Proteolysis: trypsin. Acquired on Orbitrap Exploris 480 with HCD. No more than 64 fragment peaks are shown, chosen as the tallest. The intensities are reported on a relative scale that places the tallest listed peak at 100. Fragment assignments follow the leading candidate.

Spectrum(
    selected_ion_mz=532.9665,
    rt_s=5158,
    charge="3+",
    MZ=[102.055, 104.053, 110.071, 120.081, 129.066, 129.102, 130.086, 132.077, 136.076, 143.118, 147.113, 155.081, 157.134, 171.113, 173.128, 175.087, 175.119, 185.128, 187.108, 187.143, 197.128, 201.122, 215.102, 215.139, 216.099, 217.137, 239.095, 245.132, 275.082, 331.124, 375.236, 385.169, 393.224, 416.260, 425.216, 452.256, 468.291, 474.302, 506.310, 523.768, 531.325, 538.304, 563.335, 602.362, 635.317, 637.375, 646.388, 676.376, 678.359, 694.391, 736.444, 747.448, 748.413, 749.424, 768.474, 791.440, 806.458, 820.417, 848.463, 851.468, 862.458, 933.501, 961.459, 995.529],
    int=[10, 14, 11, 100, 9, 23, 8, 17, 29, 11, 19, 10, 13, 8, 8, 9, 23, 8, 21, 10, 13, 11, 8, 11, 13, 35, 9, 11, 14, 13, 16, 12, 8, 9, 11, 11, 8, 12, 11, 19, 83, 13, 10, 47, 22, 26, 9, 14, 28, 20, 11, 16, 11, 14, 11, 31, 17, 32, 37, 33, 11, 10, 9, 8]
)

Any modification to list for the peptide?
No modifications to list.

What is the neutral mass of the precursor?
1595.878 Da = 3 × (m/z − 1.00728).

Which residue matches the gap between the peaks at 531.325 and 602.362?
The separation is 71.037, consistent with alanine (A) at residue mass 71.037.

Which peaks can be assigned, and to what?
110.071: immonium H, 120.081: immonium F, 129.066: internal AG, 155.081: internal PG, 157.134: a2, 173.128: internal LS-CO, 175.119: y1, 185.128: b2, 187.108: internal VS, 201.122: internal LS, 375.236: y3, 393.224: b4, 452.256: y9 2+, 474.302: y4, 506.310: b5, 531.325: y5, 602.362: y6, 676.376: b7-H2O, 694.391: b7, 749.424: y7, 791.440: b8, 806.458: y8, 848.463: b9, 995.529: b10

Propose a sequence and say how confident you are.
ALAHLSTPGFAGVSLR (99%)
Probable second peptide in the scan: TNDVVLFMK/2 at m/z 533.78, with 147.113: y1, 216.099: b2, 331.124: b3, 538.304: y4, 637.375: y5, 736.444: y6, 851.468: y7